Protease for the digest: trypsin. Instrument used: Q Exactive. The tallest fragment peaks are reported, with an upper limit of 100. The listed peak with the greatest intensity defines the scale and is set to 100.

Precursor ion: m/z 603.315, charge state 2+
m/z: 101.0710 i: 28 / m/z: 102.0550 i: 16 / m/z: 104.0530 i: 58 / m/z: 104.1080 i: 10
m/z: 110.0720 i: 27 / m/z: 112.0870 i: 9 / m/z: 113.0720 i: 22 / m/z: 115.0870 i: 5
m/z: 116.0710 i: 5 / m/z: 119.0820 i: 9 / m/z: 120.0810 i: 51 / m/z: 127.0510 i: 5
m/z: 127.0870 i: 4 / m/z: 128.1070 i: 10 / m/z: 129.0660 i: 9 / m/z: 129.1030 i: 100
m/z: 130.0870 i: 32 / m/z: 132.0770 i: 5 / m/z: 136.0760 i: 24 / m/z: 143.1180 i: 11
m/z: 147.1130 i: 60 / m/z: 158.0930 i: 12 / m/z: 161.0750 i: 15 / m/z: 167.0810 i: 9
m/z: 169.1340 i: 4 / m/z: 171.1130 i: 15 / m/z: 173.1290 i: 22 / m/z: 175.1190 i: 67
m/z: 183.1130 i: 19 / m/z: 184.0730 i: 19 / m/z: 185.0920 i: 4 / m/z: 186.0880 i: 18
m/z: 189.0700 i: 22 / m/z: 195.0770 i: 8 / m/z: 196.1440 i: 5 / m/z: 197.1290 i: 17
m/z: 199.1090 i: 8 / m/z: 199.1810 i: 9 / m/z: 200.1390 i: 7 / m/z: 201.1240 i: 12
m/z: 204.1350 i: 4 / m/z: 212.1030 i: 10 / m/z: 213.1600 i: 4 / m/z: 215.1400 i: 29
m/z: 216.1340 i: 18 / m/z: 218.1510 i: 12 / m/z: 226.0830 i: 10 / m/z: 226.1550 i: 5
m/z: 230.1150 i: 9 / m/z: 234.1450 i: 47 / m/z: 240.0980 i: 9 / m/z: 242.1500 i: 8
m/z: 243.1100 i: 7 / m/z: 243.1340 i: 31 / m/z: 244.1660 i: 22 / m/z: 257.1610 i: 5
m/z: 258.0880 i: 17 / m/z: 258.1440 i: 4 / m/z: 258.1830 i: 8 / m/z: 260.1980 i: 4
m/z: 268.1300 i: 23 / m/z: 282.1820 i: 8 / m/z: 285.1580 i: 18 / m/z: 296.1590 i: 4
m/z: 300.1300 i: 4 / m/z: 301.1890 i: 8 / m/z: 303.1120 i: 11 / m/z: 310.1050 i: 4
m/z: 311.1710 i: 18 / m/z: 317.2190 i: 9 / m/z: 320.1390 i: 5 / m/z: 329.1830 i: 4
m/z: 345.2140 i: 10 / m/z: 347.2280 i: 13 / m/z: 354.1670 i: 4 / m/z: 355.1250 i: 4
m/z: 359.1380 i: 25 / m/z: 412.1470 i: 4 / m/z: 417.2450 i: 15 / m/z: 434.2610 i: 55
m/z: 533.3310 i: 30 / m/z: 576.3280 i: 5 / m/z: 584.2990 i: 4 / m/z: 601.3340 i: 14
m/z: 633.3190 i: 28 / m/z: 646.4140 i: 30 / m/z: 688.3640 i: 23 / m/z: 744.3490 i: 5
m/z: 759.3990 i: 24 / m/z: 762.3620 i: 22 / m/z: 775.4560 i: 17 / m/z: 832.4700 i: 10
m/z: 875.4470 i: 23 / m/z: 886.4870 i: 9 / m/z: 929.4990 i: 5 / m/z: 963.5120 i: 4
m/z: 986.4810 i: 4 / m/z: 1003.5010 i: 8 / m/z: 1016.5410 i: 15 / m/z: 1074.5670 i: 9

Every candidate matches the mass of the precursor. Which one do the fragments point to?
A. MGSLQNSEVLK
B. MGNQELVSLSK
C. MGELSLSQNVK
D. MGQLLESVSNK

MGNQELVSLSK, listed as B. Matching b and y ions: 4 for A, 9 for B, 3 for C and 3 for D.

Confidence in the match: 0.99
Fragment ions: immonium Q = 101.07, immonium E = 102.06, immonium M = 104.05, y1-H2O+ = 129.10, y1-NH3+ = 130.09, y1+ = 147.11, a2+ = 161.08, b2+ = 189.07, y2-H2O+ = 216.13, y2+ = 234.15, int. GNQ = 300.13, b3+ = 303.11, y3+ = 347.23, y4+ = 434.26, y5+ = 533.33, y6+ = 646.41, y7+ = 775.46, y8-NH3+ = 886.49